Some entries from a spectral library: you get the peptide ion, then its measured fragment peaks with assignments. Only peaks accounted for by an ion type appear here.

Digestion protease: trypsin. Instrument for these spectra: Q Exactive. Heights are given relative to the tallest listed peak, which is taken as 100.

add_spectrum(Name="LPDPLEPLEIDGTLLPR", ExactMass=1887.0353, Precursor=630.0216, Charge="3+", peaks=[(102.055,98,"imm. E"),(175.118,77,"y1+"),(183.148,79,"a2+"),(211.143,51,"b2+"),(340.186,51,"int. PLE"),(385.256,88,"y3+"),(498.338,73,"y4+"),(552.266,41,"int. PDPLE"),(656.408,98,"y6+"),(665.348,100,"b6+"),(771.433,67,"y7+"),(875.483,50,"b8+"),(884.521,44,"y8+"),(1004.523,88,"b9+")])
Assignment confidence: 0.99

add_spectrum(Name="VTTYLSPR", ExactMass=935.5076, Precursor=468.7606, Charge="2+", peaks=[(112.087,9,"imm. R-NH3"),(136.075,44,"imm. Y"),(173.128,100,"a2+"),(175.118,35,"y1+"),(183.112,34,"b2-H2O+"),(185.091,12,"int. SP"),(201.123,48,"b2+"),(203.102,9,"int. TT"),(255.145,11,"y2-NH3+"),(359.204,39,"y3+"),(472.286,89,"y4+"),(635.351,68,"y5+"),(736.400,59,"y6+"),(837.445,36,"y7+")])
Assignment confidence: 0.99

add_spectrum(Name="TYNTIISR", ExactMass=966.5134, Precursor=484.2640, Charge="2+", peaks=[(136.075,39,"imm. Y"),(175.118,20,"y1+"),(237.123,100,"a2+"),(265.118,7,"b2+"),(375.234,18,"y3+"),(488.317,17,"y4+"),(589.365,28,"y5+"),(685.396,8,"y6-H2O+"),(686.383,9,"y6-NH3+"),(703.409,42,"y6+")])
Assignment confidence: 0.99

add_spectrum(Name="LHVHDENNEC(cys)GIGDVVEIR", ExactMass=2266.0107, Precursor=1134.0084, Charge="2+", peaks=[(110.071,41,"imm. H"),(175.118,86,"y1+"),(209.139,15,"int. HV-CO"),(237.135,18,"int. HV"),(251.150,72,"b2+"),(288.203,18,"y2+"),(350.218,99,"b3+"),(417.244,39,"y3+"),(459.281,17,"a4+"),(487.276,43,"b4+"),(516.311,24,"y4+"),(602.303,54,"b5+"),(615.382,100,"y5+"),(787.427,25,"y7+"),(957.539,30,"y9+"),(959.410,34,"y16++"),(1125.500,15,"precursor-NH3++"),(1179.548,28,"y10+"),(1480.590,17,"b12+"),(1536.679,22,"y13+"),(1652.652,24,"b14+"),(1665.724,25,"y14+"),(1780.740,41,"y15+")])
Assignment confidence: 0.90